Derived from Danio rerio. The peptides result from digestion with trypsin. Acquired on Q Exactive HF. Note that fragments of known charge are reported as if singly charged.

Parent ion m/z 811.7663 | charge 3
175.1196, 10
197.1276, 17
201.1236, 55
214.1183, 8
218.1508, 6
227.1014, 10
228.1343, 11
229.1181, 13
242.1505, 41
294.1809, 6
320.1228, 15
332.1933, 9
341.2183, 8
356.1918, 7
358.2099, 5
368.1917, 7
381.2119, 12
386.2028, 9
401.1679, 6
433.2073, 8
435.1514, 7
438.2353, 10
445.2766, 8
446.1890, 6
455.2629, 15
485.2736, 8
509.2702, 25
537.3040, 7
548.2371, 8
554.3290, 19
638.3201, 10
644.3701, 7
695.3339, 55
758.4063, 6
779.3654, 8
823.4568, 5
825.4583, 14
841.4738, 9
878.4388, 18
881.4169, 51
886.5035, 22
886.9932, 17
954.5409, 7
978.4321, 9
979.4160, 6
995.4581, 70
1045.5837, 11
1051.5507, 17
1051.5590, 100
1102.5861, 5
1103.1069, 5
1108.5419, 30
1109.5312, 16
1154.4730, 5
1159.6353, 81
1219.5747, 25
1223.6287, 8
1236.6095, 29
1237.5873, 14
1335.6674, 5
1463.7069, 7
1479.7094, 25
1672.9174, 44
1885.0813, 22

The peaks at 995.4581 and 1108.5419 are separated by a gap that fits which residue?
The observed gap, 113.0838, agrees with the residue mass of leucine or isoleucine (L/I), 113.0841.

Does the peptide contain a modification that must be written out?
No.

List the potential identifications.
AAVVNVSSLLGSVQLNWGEGASFK
Estimated confidence: 99%
Lower-ranked matches: nothing close

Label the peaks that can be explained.
y2 (294.1809), y3 (381.2119), y5 (509.2702), y6 (638.3201), y7 (695.3339), y8 (881.4169), y9 (995.4581), y10 (1108.5419), y11 (1236.6095), y12 (1335.6674), y14 (1479.7094), b3 (242.1505), b4 (341.2183), b5 (455.2629), b6 (554.3290), b9 (841.4738), y9-NH3 (978.4321), y11-NH3 (1219.5747), b5-NH3 (438.2353), b6-NH3 (537.3040), b9-H2O (823.4568), int(SL) (201.1236), int(VN) (214.1183), int(VQ) (228.1343), int(QLN) (356.1918)

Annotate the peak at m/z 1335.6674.
m/z 1335.6674 is identified as y12, representing the last 12 residues (VQLNWGEGASFK), charge 1+.